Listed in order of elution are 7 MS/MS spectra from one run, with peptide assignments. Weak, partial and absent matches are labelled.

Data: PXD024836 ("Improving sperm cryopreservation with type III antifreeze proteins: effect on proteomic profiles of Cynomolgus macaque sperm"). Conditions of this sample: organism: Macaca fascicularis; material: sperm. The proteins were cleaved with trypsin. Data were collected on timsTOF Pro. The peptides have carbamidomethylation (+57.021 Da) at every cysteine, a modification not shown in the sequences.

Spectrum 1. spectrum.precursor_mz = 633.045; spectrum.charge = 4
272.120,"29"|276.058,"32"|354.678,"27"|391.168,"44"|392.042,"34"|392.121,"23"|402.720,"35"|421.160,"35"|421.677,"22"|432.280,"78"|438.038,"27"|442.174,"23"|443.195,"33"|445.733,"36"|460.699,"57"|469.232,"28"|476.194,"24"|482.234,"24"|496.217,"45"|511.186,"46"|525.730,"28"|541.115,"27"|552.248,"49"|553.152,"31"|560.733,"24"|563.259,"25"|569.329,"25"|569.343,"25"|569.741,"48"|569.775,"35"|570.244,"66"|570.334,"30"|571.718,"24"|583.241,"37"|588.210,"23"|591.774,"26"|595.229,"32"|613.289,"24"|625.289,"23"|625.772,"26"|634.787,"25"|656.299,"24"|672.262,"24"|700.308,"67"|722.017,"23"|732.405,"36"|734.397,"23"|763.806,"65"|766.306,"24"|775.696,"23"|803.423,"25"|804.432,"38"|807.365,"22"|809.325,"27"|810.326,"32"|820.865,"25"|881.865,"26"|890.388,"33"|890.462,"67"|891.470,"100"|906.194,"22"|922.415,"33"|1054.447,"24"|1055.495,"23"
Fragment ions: b4 at 421.160 | y4 at 432.280 | y8²⁺ at 445.733 | SHNH internal at 476.194 | b9-H2O²⁺ at 496.217 | b10-H2O²⁺ at 560.733 | y5 at 569.343 | b10²⁺ at 569.741 | b10²⁺ isotope at 570.244 | b6 at 672.262 | y6 at 732.405 | b13²⁺ at 763.806 | y7 at 803.423 | b7 at 809.325 | b16-H2O²⁺ at 890.388 | y8 at 890.462 | b8 at 922.415
Plausible peptides:
1. ADFSHNHISEICDLSAYHALTK: fairly confident
Elemental formula: C110H165N31O36S
Measured neutral mass: 2528.151 Da

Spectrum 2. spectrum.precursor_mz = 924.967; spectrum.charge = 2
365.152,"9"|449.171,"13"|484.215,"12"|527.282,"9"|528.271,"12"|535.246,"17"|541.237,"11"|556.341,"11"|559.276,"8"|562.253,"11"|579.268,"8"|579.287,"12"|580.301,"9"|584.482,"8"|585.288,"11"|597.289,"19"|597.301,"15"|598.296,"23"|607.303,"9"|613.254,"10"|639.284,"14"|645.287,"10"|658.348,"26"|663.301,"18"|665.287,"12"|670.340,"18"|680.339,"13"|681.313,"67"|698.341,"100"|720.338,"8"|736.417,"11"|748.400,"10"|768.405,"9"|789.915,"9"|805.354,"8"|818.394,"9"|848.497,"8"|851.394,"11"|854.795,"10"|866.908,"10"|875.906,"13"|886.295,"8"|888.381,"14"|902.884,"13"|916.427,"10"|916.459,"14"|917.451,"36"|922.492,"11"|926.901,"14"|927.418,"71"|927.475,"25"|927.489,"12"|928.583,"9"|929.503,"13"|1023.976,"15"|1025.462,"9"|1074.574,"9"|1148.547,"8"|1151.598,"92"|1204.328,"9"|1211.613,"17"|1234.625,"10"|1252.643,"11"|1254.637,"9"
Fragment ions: b4-H2O at 365.152 | b5 at 484.215 | b6-H2O at 579.287 | b6 at 597.301 | y5 at 658.348 | b7-NH3 at 681.313 | b7 at 698.341 | prec-NH3²⁺ at 916.459 | y10 at 1151.598 | y11-H2O at 1234.625 | y11 at 1252.643
Plausible peptides:
1. NGPNTLTPPPTTPEWVK: fairly confident
Elemental formula: C84H129N21O26
Measured neutral mass: 1847.919 Da

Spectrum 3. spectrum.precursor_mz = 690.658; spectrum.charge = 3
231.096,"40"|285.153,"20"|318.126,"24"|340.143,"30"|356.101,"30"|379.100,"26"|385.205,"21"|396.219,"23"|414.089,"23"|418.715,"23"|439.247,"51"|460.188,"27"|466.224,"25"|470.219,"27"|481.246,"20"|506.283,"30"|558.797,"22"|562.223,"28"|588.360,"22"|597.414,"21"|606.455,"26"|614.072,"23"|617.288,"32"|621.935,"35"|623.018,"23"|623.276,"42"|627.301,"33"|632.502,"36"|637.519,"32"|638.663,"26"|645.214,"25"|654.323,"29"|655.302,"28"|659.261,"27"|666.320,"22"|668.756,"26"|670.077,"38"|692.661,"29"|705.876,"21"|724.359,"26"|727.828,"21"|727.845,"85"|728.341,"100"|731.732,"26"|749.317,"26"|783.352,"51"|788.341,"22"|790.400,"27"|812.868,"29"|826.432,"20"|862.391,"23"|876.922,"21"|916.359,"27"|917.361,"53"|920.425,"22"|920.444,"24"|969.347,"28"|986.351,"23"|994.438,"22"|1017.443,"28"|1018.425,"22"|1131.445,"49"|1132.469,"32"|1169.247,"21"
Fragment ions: b2 at 231.096 | b3 at 318.126 | LGQP internal at 396.219 | b5-H2O at 470.219 | y12²⁺ at 727.845 | y12²⁺ isotope at 728.341 | y13-NH3²⁺ at 783.352 | b8 at 826.432 | y15²⁺ at 876.922 | y7 at 917.361 | y16²⁺ at 920.444 | y9 at 1131.445
Plausible peptides:
1. TESLGQPLIDVEDEEMHK: fairly confident
Elemental formula: C87H140N22O34S
Measured neutral mass: 2068.952 Da

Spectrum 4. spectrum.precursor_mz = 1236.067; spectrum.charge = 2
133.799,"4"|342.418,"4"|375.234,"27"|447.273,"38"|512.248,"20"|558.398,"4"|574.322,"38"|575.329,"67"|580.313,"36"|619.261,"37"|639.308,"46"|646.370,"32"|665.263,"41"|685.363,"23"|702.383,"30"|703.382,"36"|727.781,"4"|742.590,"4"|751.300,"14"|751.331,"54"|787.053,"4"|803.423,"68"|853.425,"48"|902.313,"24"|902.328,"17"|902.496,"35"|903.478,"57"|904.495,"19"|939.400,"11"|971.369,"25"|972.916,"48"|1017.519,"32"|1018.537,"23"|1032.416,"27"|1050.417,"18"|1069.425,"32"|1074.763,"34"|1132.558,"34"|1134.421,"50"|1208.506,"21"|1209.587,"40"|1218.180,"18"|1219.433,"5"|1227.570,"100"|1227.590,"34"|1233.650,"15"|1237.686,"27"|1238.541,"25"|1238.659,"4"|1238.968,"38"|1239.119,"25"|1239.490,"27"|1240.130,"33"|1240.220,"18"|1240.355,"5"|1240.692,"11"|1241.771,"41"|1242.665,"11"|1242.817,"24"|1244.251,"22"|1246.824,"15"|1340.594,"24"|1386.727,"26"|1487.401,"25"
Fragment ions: y3 at 375.234 | y6 at 574.322 | b6-NH3 at 619.261 | y8-NH3 at 685.363 | y8 at 702.383 | b7 at 751.331 | y9 at 803.423 | y10 at 902.496 | b9 at 939.400 | y11 at 1017.519 | b10-H2O at 1050.417 | y12 at 1132.558 | b12-H2O at 1208.506 | prec-NH3²⁺ at 1227.570
Plausible peptides:
1. YGTSNLDTSEGTLDDVTGAGAASLR: fairly confident
Elemental formula: C101H163N29O43
Measured neutral mass: 2470.119 Da

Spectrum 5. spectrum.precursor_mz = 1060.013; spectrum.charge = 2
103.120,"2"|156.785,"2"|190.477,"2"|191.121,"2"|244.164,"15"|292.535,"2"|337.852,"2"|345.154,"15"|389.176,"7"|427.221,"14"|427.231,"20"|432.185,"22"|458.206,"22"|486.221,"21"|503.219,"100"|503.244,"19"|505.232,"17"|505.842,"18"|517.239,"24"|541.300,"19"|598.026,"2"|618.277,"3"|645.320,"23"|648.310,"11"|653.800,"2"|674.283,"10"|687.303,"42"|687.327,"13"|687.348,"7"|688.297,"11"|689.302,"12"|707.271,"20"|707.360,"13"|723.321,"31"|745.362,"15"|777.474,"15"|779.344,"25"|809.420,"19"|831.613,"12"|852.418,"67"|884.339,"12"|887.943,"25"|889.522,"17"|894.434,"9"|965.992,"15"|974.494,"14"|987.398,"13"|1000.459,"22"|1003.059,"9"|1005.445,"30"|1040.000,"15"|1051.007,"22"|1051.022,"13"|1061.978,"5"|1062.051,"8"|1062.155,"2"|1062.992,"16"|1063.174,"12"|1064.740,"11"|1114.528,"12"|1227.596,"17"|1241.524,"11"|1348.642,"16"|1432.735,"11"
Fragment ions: y2 at 244.164 | b4 at 345.154 | b6 at 503.219 | b8 at 687.303 | y7 at 745.362 | y17²⁺ at 852.418 | y18²⁺ at 887.943 | prec-H2O²⁺ at 1051.022 | b13 at 1114.528 | b14 at 1227.596 | y14 at 1432.735
Plausible peptides:
1. GGMVASPSPSGSVLFTDEGVPK: fairly confident
Elemental formula: C92H147N23O32S
Measured neutral mass: 2118.011 Da

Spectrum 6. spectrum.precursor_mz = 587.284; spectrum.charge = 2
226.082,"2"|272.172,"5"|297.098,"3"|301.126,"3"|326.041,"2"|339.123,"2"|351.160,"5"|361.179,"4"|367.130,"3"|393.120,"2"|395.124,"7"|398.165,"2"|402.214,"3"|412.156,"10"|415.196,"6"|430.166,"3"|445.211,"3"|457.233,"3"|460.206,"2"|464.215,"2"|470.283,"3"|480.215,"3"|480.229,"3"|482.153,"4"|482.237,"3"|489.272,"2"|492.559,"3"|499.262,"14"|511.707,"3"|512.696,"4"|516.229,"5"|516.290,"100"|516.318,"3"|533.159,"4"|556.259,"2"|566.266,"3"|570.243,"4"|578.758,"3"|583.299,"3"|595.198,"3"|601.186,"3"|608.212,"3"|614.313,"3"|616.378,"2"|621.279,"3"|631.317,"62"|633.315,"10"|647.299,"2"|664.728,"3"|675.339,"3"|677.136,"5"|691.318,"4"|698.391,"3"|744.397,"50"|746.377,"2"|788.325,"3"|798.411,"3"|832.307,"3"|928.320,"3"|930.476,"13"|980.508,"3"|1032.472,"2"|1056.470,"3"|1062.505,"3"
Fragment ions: b2-H2O at 226.082 | NW internal at 301.126 | y3-NH3 at 402.214 | b3-H2O at 412.156 | WID internal at 415.196 | b3 at 430.166 | y7-NH3²⁺ at 457.233 | y4-NH3 at 499.262 | y4 at 516.290 | y5 at 631.317 | y6 at 744.397 | y7 at 930.476
Plausible peptides:
1. ENWIDPLMR: tentative
2. ENWLDPLMR: tentative
Measured neutral mass: 1172.553 Da

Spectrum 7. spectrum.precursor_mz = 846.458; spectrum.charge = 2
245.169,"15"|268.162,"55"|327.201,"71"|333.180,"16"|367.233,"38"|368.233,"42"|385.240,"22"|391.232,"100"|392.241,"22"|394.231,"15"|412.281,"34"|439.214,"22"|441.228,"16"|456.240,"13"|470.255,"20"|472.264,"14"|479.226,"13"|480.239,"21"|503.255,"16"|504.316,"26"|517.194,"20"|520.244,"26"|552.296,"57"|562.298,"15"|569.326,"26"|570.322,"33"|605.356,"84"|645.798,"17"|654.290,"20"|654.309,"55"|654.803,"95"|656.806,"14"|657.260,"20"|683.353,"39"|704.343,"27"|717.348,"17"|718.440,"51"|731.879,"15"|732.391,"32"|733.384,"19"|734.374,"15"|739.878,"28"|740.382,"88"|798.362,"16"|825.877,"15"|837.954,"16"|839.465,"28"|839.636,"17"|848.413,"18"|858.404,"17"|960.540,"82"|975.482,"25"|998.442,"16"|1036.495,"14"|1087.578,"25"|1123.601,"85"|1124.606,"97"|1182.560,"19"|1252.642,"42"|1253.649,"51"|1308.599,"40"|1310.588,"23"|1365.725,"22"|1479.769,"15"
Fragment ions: b3 at 327.201 | y3 at 391.232 | LNLE internal at 470.255 | y8-NH3²⁺ at 472.264 | y4 at 504.316 | b5-NH3 at 552.296 | y9²⁺ at 562.298 | b5 at 569.326 | y5 at 605.356 | y6 at 718.440 | y12-NH3²⁺ at 731.879 | b6 at 732.391 | y12²⁺ at 740.382 | prec-NH3²⁺ at 837.954 | y8 at 960.540 | b9 at 1087.578 | y9 at 1123.601 | y9 isotope at 1124.606 | y10 at 1252.642 | y10 isotope at 1253.649 | y11 at 1365.725 | y12 at 1479.769
Plausible peptides:
1. VLNLEYNQLTIFPK: confident
Elemental formula: C80H126N18O22
Measured neutral mass: 1690.901 Da